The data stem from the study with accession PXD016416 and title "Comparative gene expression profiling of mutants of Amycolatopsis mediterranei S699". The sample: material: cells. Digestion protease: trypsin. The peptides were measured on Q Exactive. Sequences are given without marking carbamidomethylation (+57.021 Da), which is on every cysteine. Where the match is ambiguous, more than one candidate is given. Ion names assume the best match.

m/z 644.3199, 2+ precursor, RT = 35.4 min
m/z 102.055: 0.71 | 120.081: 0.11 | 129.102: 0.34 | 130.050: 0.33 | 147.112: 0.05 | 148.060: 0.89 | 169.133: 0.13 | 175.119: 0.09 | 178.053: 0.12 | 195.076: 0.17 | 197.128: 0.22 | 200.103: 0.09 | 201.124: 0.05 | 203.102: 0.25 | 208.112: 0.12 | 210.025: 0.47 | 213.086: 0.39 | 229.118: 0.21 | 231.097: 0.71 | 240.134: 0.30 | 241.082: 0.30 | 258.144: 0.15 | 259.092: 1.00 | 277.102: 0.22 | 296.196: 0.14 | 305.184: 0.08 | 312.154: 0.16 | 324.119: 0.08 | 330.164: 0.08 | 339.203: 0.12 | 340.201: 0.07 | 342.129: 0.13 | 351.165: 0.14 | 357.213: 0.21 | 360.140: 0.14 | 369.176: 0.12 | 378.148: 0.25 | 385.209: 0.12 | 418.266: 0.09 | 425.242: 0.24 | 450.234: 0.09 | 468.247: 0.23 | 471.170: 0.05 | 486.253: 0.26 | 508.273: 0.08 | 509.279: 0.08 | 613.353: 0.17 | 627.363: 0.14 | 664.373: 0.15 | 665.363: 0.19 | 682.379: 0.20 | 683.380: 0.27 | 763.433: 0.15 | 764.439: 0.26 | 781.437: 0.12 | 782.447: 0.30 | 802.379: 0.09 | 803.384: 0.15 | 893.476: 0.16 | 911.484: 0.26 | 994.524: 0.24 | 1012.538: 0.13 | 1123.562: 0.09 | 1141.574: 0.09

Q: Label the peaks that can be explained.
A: 148.060 [y1 +E]; 277.102 [y2 +E]; 378.148 [y3 +T]; 802.379 [y7]; 258.144 [b2 +EK]; 357.213 [b3 +V]; 486.253 [b4 +E]; 682.379 [b6 +PV]; 781.437 [b7 +V]; 130.050 [y1-H2O]; 259.092 [y2-H2O]; 360.140 [y3-H2O]; 1141.574 [y10-NH3]; 240.134 [b2-H2O]; 339.203 [b3-H2O]; 468.247 [b4-H2O]; 664.373 [b6-H2O]; 763.433 [b7-H2O]; 1123.562 [b10-NH3]; 102.055 [a1]; 169.133 [internal-PV-CO]; 197.128 [internal-PV]; 201.124 [internal-VE-CO]; 203.102 [internal-ET-CO]; 213.086 [internal-ET-H2O]; 229.118 [internal-VE]; 231.097 [internal-ET]; 296.196 [internal-PVV]; 312.154 [internal-VET-H2O]; 330.164 [internal-VET]; 425.242 [internal-VEPV]

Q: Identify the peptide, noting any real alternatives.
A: EKVEPVVETEE
Estimated probability: 99%
Also possible: none in contention